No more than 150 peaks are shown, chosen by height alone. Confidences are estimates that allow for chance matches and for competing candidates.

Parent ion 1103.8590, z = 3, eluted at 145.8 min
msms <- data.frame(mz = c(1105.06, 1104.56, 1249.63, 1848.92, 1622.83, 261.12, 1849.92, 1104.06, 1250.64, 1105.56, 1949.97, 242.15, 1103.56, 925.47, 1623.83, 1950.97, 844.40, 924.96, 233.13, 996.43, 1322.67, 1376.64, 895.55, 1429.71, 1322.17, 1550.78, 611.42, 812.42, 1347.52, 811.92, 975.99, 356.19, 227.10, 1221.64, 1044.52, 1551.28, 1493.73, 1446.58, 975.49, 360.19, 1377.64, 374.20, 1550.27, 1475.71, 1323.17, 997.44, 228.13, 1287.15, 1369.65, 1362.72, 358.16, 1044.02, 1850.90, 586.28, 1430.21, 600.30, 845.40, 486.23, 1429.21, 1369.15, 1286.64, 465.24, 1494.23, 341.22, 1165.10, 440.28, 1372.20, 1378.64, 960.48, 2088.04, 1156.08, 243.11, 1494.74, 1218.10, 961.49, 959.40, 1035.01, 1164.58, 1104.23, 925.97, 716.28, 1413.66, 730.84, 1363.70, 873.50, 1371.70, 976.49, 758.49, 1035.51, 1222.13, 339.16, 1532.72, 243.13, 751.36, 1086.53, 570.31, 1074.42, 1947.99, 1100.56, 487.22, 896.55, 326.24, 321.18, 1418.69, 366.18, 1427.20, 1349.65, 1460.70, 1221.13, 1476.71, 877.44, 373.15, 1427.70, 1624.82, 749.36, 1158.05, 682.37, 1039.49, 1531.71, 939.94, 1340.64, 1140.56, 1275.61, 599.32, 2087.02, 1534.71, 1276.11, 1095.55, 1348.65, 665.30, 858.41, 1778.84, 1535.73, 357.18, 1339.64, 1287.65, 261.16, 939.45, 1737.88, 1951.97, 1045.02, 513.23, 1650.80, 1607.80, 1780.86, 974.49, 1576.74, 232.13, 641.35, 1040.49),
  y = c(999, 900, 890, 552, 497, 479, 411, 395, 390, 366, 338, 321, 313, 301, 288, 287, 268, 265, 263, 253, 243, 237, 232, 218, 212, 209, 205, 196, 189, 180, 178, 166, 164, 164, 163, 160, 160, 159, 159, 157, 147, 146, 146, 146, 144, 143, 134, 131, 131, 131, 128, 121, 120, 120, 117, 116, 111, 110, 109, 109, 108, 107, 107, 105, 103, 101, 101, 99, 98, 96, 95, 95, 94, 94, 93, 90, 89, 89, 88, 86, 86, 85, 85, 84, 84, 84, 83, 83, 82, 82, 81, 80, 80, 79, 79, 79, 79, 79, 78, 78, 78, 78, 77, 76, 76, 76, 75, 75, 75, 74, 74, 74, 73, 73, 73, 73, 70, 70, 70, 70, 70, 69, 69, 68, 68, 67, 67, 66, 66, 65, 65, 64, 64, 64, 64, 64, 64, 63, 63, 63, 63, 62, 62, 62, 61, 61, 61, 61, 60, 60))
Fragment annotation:
321.18 y3
682.37 y6
730.84 b14(2+)
858.41 b17-H2O(2+)
960.48 y8
961.49 y8 M+1
996.43 b9
997.44 b9 M+1
1376.64 y12
1377.64 y12 M+1
1378.64 y12 M+2
1460.70 b14
1475.71 y13
1476.71 y13 M+1
1531.71 b15
1532.72 b15 M+1
1576.74 y14
1778.84 y16
Plausible peptides:
- KFGNSEFDAPGPNVATTTVSDDVFMTFISSK, probability 0.90
PTMs: none | Calculated mass: 3308.5547 Da | Mass error: +0.1 ppm | Bonds covered: 9 of 30 | Source protein: Eukaryotic translation initiation factor 3 subunit G (EIF3G, A0A671WZM3) | Location: 59-89 | Species: Sparus aurata | Measured neutral mass: 3308.555 Da
Probably co-isolated: YPVPEPYLPLNFINSTGMR, charge 2, m/z 1104.57; its peaks: b2 261.12, b3 360.19, b5 586.28, y6 665.30, y9 1039.49, y11 1249.63, y12 1362.72, y14 1622.83, y16 1848.92, y17 1947.99

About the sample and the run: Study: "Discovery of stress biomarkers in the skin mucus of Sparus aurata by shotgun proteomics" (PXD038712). Taxon: Sparus aurata. Sample conditions: material: skin mucus; treatment: hypoxia. Protein cleavage by trypsin. Spectra were acquired on Q Exactive.